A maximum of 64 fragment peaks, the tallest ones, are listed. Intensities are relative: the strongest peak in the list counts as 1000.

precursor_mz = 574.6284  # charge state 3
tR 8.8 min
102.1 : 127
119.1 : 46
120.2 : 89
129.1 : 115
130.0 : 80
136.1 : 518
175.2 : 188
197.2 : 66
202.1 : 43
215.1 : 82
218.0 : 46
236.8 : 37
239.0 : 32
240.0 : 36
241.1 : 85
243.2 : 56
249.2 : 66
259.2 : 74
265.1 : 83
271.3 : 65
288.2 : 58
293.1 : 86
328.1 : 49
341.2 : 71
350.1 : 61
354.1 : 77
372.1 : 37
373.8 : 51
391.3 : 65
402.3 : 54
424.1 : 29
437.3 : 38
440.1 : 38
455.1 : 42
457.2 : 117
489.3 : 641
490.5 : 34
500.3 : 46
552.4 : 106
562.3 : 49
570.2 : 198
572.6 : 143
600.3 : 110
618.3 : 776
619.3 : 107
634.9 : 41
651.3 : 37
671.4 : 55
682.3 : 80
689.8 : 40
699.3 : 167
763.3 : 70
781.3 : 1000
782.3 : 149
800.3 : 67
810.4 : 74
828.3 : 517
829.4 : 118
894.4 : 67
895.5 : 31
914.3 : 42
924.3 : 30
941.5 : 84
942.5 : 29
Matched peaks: {"y1+": 175.2, "y2+": 288.2, "y3+": 402.3, "y4+": 489.3, "y5+": 618.3, "y6+": 781.3, "y7+": 894.4, "b2++": 129.1, "b3+": 328.1, "b4+": 457.2, "b5+": 570.2, "b6+": 699.3, "b7+": 828.3, "b8+": 941.5, "y5-H2O+": 600.3, "b2-H2O++": 120.2, "b6-NH3+": 682.3, "b7-H2O+": 810.4, "imm(Y)": 136.1, "y5+ isotope": 619.3, "y6+ isotope": 782.3, "b7+ isotope": 829.4, "y7+ isotope": 895.5, "b8+ isotope": 942.5}
Putative peptide: KQAELEEIYESNIR - 0.99
Modifications: none; Chemical formula: C74H120N20O27; Calculated monoisotopic mass: 1720.8632 Da; Precursor mass error: +0.1 ppm; Cleavages seen: 12 of 13; Precursor neutral mass: 1720.863 Da; Order not fixed by the main ion series: K1-Q2

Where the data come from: Cell line lysates digested to peptides, analysed on an Orbitrap Fusion Lumos; includes stable isotope labelled and PRM assays; these runs are reprocessed search results. For digestion, trypsin was used. Analysis was carried out on Orbitrap Fusion Lumos. Fragment masses are of low resolution, good to about 0.5 m/z.